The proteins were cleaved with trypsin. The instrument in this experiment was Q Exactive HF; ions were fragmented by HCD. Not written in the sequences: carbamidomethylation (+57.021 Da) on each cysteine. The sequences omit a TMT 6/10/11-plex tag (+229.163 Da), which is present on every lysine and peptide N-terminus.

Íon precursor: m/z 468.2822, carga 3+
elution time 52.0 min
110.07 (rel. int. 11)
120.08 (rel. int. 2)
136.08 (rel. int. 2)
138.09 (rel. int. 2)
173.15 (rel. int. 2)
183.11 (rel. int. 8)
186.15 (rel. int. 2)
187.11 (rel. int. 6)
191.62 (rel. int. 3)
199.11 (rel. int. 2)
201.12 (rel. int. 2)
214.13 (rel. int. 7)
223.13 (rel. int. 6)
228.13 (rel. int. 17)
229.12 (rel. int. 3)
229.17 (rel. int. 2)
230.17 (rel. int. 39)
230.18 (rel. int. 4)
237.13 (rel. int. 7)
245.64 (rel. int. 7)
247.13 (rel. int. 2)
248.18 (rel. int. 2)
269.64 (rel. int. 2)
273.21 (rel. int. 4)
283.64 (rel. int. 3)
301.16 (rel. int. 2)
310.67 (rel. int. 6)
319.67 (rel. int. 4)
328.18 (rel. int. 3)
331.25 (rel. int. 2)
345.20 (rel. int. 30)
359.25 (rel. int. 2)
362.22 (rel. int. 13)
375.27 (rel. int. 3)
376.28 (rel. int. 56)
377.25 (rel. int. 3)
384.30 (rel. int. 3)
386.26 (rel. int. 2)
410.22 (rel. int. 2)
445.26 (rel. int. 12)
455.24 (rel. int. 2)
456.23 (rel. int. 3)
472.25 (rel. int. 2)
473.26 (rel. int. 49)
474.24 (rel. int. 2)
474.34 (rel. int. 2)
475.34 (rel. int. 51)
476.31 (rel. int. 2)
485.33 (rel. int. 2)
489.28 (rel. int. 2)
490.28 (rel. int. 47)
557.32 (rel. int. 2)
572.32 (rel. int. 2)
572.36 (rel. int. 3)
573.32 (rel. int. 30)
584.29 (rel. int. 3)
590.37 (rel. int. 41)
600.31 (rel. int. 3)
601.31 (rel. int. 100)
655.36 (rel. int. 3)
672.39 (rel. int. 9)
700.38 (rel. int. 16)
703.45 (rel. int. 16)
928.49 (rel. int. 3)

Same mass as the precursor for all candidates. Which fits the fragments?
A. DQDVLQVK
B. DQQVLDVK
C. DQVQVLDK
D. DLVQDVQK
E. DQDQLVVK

The peptide is DQQVLDVK (B).

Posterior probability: 99%
Peak assignments:
int(LD-CO) 201.12
int(LD) 229.12
whole tag 230.17
int(VLD) 328.18
b(1) 345.20
y(1)-NH3 359.25
y(1) 376.28
a(2) 445.26
b(2)-H2O 455.24
b(2)-NH3 456.23
b(2) 473.26
y(2) 475.34
y(3)-H2O 572.36
a(3) 573.32
b(3)-NH3 584.29
y(3) 590.37
b(3) 601.31
a(4) 672.39
b(4) 700.38
y(4) 703.45
b(6) 928.49